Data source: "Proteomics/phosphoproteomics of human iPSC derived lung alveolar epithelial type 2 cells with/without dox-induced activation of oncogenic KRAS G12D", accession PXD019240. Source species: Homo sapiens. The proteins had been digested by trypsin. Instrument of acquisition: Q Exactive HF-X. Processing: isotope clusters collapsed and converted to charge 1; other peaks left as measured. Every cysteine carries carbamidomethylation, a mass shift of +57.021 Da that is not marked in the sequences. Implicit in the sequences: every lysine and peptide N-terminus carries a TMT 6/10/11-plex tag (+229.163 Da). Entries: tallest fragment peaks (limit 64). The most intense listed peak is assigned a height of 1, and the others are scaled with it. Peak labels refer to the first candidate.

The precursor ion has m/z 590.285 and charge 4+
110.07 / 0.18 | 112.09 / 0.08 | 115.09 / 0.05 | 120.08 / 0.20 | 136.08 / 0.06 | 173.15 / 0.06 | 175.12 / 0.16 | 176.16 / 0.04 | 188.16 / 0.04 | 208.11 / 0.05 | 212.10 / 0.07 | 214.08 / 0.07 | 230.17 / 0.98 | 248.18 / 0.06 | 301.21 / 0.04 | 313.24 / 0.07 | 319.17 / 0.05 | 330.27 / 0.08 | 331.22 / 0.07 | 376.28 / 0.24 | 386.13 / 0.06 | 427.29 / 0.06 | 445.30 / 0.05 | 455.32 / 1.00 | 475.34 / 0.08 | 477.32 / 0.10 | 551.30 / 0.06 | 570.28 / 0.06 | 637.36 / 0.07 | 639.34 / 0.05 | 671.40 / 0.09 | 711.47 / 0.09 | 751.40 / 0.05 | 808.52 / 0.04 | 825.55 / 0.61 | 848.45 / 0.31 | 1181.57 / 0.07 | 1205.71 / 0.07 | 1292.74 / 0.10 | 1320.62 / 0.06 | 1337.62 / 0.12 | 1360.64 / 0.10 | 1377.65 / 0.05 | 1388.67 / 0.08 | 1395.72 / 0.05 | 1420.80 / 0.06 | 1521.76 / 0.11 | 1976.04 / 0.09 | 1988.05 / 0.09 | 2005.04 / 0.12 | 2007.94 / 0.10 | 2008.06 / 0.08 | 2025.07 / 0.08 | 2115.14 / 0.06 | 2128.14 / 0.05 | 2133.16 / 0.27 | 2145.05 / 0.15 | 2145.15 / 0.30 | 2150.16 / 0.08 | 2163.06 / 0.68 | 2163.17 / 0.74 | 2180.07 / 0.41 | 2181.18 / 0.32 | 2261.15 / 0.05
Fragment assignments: intact tag (230.17) | y5 (825.55) | y1 (376.28) | imm H (110.07) | y4-NH3 (711.47) | b4 (671.40) | imm R-NH3 (112.09) | y2 (475.34) | b1 (331.22) | b9-H3PO4 (1181.57) | y5-NH3 (808.52)
Sequence: TPSRHS[+79.9663]CSGSS[+79.9663]PPRVK (prob. 0.30) or TPSRHSCS[+79.9663]GSS[+79.9663]PPRVK (prob. 0.25) or TPSRHSCSGS[+79.9663]S[+79.9663]PPRVK (prob. 0.20) or TPSRHS[+79.9663]CSGS[+79.9663]SPPRVK (prob. 0.05)
Too few site-determining ions to place the modification firmly.
Neutral mass: 2357.111 Da